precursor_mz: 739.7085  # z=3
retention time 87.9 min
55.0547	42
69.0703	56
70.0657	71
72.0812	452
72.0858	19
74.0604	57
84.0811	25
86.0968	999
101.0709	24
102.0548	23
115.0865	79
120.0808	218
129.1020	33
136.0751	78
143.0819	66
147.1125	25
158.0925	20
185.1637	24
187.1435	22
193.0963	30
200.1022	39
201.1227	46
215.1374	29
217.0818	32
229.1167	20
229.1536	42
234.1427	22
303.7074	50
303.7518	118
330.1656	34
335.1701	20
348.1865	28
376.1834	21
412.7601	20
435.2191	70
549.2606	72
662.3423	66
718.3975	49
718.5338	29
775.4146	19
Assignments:
147.1125,y1
74.0604,y1++
234.1427,y2
348.1865,y3
435.2191,y4
549.2606,y5
662.3423,y6
143.0819,b2
200.1022,b3
129.1020,y1-H2O
115.0865,a2
187.1435,internal IT-CO
201.1227,internal DI-CO
215.1374,internal IT
217.0818,internal TD
229.1167,internal DI
330.1656,internal ITD
376.1834,internal DFL
72.0812,V immonium
84.0811,K-NH3 immonium
86.0968,L/I immonium
102.0548,E immonium
120.0808,F immonium
136.0751,Y immonium
Best candidate: AAGYEDFLFVITDILNSNSK
Estimated confidence: very likely
Modified residues: none; Chemical formula: C101H153N23O33; Matched intensity: 80%; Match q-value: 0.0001; Precursor neutral mass: 2216.104 Da

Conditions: Sample: Fructobacillus tropaeoli. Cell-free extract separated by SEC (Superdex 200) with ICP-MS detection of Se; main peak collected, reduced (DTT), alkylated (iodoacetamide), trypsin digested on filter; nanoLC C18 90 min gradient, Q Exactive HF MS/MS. Recorded for this sample: strain: CRL 2034; material: cell-free extract; medium: MRSf; time: 24 h growth; extract: size-exclusion chromatography selenium peak fraction, trypsin digest. The protease here was trypsin. The peptide ions were fragmented by HCD; the mass spectrometer was Q Exactive HF.